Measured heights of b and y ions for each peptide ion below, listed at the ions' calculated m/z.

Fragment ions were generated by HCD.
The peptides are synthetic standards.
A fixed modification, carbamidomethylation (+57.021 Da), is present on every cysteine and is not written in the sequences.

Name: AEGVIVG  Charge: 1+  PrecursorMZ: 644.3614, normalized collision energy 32
x=357.177; h=10000; id=b4
x=258.108; h=7300; id=b3
x=201.087; h=2800; id=b2
x=470.261; h=2700; id=b5
x=288.192; h=900; id=y3
x=175.108; h=700; id=y2
x=569.329; h=400; id=b6

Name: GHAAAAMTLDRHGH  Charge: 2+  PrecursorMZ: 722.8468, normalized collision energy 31
x=195.088; h=10000; id=b2
x=266.125; h=9302; id=b3
x=1037.495; h=6401; id=y9
x=337.162; h=5498; id=b4
x=408.199; h=5498; id=b5
x=1179.569; h=5400; id=y11
x=1250.606; h=5400; id=y12
x=1108.532; h=5200; id=y10
x=835.417; h=4399; id=y7
x=966.457; h=4399; id=y8
x=479.236; h=4199; id=b6
x=625.807; h=3701; id=y12²⁺
x=506.258; h=2700; id=y4
x=156.077; h=2600; id=y1
x=213.098; h=2100; id=y2
x=645.312; h=1899; id=b13²⁺
x=610.277; h=1801; id=b7
x=734.369; h=1801; id=y6
x=621.285; h=1600; id=y5
x=1289.617; h=1400; id=b13
x=1095.536; h=1200; id=b11
x=1232.595; h=1100; id=b12
x=350.157; h=1000; id=y3
x=711.324; h=1000; id=b8
x=939.435; h=900; id=b10
x=590.288; h=700; id=y11²⁺
x=694.336; h=600; id=y13²⁺

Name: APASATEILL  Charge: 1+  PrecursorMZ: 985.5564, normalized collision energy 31
x=628.294; h=10000; id=b7
x=741.378; h=7300; id=b8
x=327.166; h=4199; id=b4
x=398.203; h=3501; id=b5
x=169.097; h=3000; id=b2
x=854.462; h=2400; id=b9
x=499.251; h=1899; id=b6
x=240.134; h=1300; id=b3

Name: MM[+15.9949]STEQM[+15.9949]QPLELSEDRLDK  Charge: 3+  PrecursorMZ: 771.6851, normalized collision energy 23
x=1017.986; h=10000; id=y17²⁺
x=279.083; h=2333; id=b2
x=974.470; h=1666; id=y16²⁺
x=657.849; h=1333; id=y11²⁺
x=859.425; h=1333; id=y14²⁺
x=923.946; h=1333; id=y15²⁺
x=795.396; h=1000; id=y13²⁺
x=366.115; h=667; id=b3
x=862.427; h=667; id=y7
x=999.358; h=667; id=b8
x=1091.504; h=667; id=y18²⁺
x=1104.553; h=667; id=y9
x=1314.690; h=667; id=y11
x=721.878; h=333; id=y12²⁺

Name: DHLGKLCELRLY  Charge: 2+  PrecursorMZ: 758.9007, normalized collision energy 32
x=253.093; h=10000; id=b2
x=1151.624; h=5801; id=y9
x=366.177; h=3999; id=b3
x=701.387; h=2800; id=y11²⁺
x=966.508; h=2600; id=y7
x=1264.708; h=2400; id=y10
x=853.424; h=2100; id=y6
x=564.350; h=1200; id=y4
x=632.858; h=900; id=y10²⁺
x=182.081; h=800; id=y1
x=611.822; h=800; id=b10²⁺
x=1094.603; h=800; id=y8
x=423.199; h=500; id=b4
x=693.393; h=500; id=y5
x=451.266; h=400; id=y3
x=551.294; h=400; id=b5
x=668.364; h=400; id=b11²⁺
x=576.316; h=300; id=y9²⁺
x=664.378; h=300; id=b6
x=547.805; h=200; id=y8²⁺
x=824.408; h=200; id=b7
x=295.165; h=100; id=y2

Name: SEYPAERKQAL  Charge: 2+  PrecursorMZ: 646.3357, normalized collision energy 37
x=912.526; h=10000; id=y8
x=217.082; h=4299; id=b2
x=456.767; h=3701; id=y8²⁺
x=815.473; h=2200; id=y7
x=1075.589; h=1500; id=y9
x=538.298; h=800; id=y9²⁺
x=615.394; h=700; id=y5
x=744.436; h=700; id=y6
x=380.145; h=300; id=b3
x=961.474; h=300; id=b8
x=132.102; h=200; id=y1
x=203.139; h=200; id=y2
x=459.293; h=200; id=y4
x=545.270; h=200; id=b9²⁺

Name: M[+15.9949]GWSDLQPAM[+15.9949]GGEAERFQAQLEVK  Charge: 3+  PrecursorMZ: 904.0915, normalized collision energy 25
x=938.965; h=10000; id=y17²⁺
x=1160.566; h=3999; id=y21²⁺
x=1002.994; h=2700; id=y18²⁺
x=391.143; h=1600; id=b3
x=1059.536; h=1500; id=y19²⁺
x=1117.050; h=1500; id=y20²⁺
x=834.345; h=1300; id=b7
x=781.402; h=900; id=y14²⁺
x=706.286; h=700; id=b6
x=205.064; h=300; id=b2
x=593.202; h=300; id=b5
x=890.438; h=300; id=y16²⁺
x=1282.116; h=300; id=y23²⁺
x=147.113; h=200; id=y1
x=246.181; h=200; id=y2
x=478.175; h=200; id=b4
x=1282.581; h=200; id=b23²⁺

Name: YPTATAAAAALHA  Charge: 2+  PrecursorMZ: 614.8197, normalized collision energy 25
x=533.288; h=10000; id=y12²⁺
x=227.114; h=5000; id=y2
x=968.516; h=4600; id=y11
x=570.296; h=4299; id=b12²⁺
x=796.431; h=3501; id=y9
x=624.346; h=3301; id=y7
x=695.383; h=3000; id=y8
x=261.123; h=2900; id=b2
x=867.468; h=2500; id=y10
x=553.309; h=2200; id=y6
x=362.171; h=1899; id=b3
x=482.272; h=1500; id=y5
x=433.208; h=1300; id=b4
x=605.293; h=1000; id=b6
x=889.441; h=1000; id=b10
x=1002.525; h=1000; id=b11
x=340.198; h=800; id=y3
x=411.235; h=800; id=y4
x=676.330; h=500; id=b7
x=747.367; h=500; id=b8
x=1065.569; h=500; id=y12